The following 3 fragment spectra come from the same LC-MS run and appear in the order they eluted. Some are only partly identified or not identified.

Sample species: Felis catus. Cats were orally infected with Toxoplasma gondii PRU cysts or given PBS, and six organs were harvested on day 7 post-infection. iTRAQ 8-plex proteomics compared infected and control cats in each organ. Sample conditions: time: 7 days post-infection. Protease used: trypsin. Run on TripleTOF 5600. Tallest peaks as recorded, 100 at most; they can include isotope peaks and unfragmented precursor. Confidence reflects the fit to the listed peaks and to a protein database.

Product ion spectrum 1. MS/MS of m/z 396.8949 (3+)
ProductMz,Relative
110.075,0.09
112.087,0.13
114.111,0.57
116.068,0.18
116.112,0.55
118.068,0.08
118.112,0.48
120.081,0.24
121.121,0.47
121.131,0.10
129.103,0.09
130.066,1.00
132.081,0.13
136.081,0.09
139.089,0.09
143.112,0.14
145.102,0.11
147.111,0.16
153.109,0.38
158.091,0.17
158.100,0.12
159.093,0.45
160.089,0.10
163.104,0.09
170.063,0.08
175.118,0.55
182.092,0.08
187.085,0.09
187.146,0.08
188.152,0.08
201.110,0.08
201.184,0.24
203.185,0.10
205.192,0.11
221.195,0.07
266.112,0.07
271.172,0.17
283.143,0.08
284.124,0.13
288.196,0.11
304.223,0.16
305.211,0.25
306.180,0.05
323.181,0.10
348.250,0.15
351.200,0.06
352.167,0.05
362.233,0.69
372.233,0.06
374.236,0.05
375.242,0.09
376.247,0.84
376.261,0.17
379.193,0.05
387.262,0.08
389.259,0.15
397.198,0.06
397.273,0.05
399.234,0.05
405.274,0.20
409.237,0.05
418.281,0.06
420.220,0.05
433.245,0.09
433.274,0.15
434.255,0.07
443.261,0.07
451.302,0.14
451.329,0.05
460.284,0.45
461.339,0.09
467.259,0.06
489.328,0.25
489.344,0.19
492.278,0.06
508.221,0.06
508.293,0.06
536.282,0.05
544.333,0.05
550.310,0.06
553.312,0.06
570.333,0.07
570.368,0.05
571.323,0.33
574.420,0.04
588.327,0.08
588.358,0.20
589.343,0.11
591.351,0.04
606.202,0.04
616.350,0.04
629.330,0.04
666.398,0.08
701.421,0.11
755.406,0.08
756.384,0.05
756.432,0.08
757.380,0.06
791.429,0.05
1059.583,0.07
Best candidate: no peptide assigned

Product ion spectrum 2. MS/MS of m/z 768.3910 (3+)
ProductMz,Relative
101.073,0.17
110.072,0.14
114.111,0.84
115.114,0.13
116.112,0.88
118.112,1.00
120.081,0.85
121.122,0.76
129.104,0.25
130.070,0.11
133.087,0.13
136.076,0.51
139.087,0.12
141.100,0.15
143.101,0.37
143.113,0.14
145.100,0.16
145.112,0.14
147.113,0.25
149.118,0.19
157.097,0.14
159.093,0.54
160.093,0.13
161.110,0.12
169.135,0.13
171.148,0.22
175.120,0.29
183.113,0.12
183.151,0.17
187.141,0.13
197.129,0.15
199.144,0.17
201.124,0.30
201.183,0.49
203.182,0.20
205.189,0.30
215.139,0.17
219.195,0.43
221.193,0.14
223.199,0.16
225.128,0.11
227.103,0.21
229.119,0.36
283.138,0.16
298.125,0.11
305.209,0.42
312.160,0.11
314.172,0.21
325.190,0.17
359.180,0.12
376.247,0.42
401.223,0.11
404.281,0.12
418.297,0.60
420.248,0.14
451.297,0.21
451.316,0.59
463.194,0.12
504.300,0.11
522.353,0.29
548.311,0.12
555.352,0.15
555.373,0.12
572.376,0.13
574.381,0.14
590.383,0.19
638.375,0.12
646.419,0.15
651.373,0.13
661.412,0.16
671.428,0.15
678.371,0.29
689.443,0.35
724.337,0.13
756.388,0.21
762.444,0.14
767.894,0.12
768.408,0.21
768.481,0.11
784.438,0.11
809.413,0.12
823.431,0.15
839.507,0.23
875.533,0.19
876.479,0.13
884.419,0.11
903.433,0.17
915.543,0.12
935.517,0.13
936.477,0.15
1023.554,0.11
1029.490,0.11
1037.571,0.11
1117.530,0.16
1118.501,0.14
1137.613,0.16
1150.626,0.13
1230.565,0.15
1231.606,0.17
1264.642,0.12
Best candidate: not identified

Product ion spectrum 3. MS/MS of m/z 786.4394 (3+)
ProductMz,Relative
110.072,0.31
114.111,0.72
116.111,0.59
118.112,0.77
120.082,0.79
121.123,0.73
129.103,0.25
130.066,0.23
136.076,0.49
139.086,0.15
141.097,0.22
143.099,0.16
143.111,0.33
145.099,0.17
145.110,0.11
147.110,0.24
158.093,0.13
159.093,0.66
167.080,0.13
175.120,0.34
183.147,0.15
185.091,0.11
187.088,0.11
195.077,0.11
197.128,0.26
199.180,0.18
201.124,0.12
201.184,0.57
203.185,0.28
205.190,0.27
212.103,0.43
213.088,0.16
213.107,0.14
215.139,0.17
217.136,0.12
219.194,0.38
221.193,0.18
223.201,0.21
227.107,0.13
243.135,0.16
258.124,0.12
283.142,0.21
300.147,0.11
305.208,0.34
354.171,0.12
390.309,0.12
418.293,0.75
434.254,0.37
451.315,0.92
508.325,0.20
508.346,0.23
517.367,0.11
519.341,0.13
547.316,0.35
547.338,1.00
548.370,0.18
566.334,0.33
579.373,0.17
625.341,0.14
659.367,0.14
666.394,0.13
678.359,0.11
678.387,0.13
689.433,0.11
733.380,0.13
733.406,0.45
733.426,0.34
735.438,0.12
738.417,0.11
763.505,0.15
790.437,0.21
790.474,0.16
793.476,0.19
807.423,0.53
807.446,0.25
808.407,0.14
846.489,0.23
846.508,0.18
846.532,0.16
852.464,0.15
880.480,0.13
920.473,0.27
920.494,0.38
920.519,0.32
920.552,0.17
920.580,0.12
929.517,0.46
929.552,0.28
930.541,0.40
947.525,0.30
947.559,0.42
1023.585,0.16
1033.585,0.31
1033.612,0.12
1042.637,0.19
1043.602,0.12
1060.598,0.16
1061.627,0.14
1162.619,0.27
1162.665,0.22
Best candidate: unknown